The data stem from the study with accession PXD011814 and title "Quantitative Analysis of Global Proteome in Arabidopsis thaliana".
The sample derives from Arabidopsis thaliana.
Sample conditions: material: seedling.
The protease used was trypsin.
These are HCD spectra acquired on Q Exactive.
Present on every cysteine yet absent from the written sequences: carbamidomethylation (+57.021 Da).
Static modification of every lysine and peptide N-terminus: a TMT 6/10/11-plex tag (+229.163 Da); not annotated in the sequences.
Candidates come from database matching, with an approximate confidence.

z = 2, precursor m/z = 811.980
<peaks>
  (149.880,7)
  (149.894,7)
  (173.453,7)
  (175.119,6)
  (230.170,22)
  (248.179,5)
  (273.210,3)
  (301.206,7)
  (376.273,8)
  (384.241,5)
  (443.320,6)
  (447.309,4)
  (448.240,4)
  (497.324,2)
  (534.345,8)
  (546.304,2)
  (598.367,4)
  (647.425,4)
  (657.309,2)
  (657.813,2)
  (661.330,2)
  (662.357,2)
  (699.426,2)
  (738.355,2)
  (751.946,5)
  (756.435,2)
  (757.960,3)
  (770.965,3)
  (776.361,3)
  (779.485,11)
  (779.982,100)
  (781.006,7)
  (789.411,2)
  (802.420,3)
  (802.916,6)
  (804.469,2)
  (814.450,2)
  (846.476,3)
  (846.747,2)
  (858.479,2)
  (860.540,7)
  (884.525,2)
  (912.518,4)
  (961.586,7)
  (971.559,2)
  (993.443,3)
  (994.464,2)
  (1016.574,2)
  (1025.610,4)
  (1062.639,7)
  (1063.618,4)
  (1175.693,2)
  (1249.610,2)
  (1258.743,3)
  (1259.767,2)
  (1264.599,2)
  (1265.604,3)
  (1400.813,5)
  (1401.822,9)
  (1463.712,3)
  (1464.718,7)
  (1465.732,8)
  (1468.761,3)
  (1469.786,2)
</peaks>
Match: AM(ox)ITTGGVLSAK
Match probability: 99%
PTMs: oxidation on M2 | Observed mass: 1621.945 Da | Residues whose order the peaks leave open: G6-V8
Explained peaks: {"230.170": "cleaved tag", "273.210": "a1", "301.206": "b1", "376.273": "y1", "384.241": "b2-CH4SO", "447.309": "y2", "448.240": "b2", "497.324": "b3-CH4SO", "534.345": "y3", "647.425": "y4", "699.426": "b5-CH4SO", "779.982": "precursor-CH4SO(2+)", "802.420": "b6-H2O", "860.540": "y7", "961.586": "y8", "1025.610": "b9-CH4SO", "1062.639": "y9", "1258.743": "y11-CH4SO"}